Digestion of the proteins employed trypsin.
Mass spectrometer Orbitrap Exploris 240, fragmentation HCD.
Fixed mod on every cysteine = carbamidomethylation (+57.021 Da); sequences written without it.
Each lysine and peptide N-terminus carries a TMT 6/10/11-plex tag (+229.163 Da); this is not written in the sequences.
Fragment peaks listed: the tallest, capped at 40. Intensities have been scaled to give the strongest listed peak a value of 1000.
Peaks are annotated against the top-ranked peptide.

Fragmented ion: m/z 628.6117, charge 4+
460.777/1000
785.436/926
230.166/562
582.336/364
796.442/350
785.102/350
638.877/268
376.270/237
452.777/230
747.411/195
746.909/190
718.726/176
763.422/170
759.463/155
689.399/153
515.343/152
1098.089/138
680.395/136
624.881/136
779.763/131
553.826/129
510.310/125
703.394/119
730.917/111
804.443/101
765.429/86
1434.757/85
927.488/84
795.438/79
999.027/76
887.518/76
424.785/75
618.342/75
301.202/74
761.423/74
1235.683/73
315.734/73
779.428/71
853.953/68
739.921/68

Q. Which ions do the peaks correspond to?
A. y1 +K 376.270; y5(2+) 452.777; y8 +TTE 1235.683; y8(2+) 618.342; y10(2+) +GL 703.394; y11(2+) +S 746.909; y12(2+) +V 796.442; y13(2+) +D 853.953; y14(2+) +F 927.488; b1 +A 301.202; b4(2+) +KFD 460.777; b5(2+) +V 510.310; b6(2+) +S 553.826; b7(2+) +G 582.336; b8(2+) +L 638.877; b9(2+) +T 689.399; b10(2+) +T 739.921; b11(2+) +E 804.443; y2-NH3 515.343; y4-NH3 759.463; y5-NH3 887.518; b9-H2O(2+) 680.395; b10-H2O(2+) 730.917; b11-H2O(2+) 795.438; cleaved tag 230.166; y11(2+) iso1 747.411

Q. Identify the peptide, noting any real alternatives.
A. AKFDVSGLTTEQMLRK - 0.99

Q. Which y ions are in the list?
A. y1, y5, y8, y10, y11, y12, y13 and y14.

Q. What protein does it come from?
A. Exopolyphosphatase PRUNE1 (Prune1, Q8BIW1), residues 221 to 236.